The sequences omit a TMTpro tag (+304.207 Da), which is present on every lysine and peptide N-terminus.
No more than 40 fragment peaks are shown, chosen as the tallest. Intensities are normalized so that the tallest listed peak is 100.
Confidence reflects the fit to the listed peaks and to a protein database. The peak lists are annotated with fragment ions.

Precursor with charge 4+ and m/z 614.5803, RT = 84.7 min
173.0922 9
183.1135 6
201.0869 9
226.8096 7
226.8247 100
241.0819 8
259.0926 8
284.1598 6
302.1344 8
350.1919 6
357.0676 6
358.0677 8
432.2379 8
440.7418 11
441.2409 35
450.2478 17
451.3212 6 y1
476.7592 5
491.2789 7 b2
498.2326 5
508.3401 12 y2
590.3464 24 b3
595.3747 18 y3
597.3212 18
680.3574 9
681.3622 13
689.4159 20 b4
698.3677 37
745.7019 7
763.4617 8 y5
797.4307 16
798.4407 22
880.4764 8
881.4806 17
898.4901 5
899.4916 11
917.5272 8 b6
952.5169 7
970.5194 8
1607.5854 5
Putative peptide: DAVVIDPVWDYDPASGK - 99%
Modifications: only the fixed ones
Elemental formula: C100[13C]14H173N21[15N]4O34
Calculated mass: 2454.2928 Da
Error: -0.3 ppm
Intensity explained: 19%
Bonds covered: 8 of 16
Precursor neutral mass: 2454.292 Da
Order taken from the database: D1-A2, I5-D6, P7-D12, P13-A14

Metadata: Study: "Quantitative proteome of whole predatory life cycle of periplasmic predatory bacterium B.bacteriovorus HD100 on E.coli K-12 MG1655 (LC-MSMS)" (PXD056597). This one is from Bdellovibrio bacteriovorus HD100. Conditions of this sample: strain: HD100 and K-12 MG1655; material: cell pellet; genotype: wild type; medium: Ca/HEPES buffer. The enzyme used for digestion was trypsin. Measured on Orbitrap Fusion Lumos.